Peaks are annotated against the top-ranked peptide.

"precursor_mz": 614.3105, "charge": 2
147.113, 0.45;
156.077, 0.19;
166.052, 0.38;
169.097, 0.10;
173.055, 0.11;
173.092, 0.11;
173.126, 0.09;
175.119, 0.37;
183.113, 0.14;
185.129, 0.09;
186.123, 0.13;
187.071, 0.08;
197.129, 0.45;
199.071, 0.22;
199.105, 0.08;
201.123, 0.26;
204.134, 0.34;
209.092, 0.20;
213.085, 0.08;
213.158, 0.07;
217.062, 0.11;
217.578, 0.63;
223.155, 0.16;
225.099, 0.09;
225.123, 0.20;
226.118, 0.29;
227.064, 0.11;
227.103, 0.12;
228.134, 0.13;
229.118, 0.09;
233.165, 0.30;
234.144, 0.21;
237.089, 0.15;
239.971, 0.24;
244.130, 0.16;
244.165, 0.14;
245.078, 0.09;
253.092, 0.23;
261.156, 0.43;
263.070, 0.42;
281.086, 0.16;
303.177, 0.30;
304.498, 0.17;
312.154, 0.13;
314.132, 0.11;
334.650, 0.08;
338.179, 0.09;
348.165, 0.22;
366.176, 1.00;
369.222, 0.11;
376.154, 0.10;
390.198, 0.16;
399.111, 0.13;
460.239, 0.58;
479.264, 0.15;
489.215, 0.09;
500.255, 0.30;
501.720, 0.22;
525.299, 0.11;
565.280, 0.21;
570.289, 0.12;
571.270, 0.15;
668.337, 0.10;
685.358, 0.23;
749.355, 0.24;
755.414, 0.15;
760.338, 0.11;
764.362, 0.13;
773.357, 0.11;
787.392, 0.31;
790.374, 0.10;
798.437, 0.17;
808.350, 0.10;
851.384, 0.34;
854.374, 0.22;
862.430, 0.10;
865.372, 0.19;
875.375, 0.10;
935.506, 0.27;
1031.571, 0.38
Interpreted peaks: 147.113 = y1, 261.156 = y2, 749.355 = y6, 862.430 = y7, 500.255 = y8 2+, 229.118 = b2, 366.176 = b3, 479.264 = b4, 854.374 = b7, 244.130 = y2-NH3, 685.358 = y6-CH4SO, 935.506 = y8-CH4SO, 348.165 = b3-H2O, 201.123 = a2, 338.179 = a3, 489.215 = internal INM[Oxidation]N
Proposed sequence: LDHINM[Oxidation]NLNK
Reliability: 99%
Alternatives: n/a
Chemical formula: C51H86N16O17S; Theoretical neutral mass: 1226.6078 Da; Precursor error: -1.1 ppm; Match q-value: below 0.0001; Protein match: Erbin (ERBIN, Q96RT1); Protein positions: 760-769; Species: Homo sapiens; Precursor neutral mass: 1226.606 Da; Residues whose order the peaks leave open: L1-D2, N5-N7

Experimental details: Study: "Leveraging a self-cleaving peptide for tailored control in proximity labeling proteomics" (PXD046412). The sample was taken from Homo sapiens. Conditions of this sample: material: cells; extract: streptavidin pull-down of biotinylated proteins. The peptides result from digestion with trypsin. MS used: Q Exactive HF. Fragment m/z values are singly charged equivalents where a charge could be assigned, and as recorded otherwise.